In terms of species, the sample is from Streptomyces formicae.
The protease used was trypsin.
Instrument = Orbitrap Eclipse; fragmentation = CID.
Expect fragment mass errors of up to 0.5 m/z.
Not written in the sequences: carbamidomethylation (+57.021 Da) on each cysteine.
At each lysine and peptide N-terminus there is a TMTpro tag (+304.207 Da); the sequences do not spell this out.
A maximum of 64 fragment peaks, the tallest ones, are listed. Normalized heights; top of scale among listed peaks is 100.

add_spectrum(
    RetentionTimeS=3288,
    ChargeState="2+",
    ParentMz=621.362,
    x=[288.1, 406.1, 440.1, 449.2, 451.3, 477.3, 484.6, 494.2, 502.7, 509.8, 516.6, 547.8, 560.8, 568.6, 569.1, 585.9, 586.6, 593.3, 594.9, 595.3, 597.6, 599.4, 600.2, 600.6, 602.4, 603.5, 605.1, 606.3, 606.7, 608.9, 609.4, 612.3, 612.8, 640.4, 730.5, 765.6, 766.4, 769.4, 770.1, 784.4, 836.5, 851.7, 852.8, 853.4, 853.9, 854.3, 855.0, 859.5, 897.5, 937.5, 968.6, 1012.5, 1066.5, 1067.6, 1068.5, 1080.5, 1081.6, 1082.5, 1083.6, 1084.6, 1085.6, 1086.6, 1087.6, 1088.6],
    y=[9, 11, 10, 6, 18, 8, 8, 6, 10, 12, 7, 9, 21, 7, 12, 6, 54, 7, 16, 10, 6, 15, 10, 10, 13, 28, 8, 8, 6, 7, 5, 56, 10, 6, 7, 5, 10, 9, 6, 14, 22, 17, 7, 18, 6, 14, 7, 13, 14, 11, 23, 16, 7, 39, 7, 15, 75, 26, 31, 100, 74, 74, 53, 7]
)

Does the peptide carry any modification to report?
No, there is none to report.

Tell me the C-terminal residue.
Arginine, symbol R.

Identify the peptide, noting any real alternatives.
TAYGSIAVR, confident, 99%

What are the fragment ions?
mz,ion
449.2,a2
477.3,b2
602.4,y6
640.4,b3
766.4,b5-18
784.4,b5
836.5,y8
897.5,b6
968.6,b7
1067.6,b8
1068.5,b8 M+1

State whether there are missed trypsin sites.
Missed sites: 0.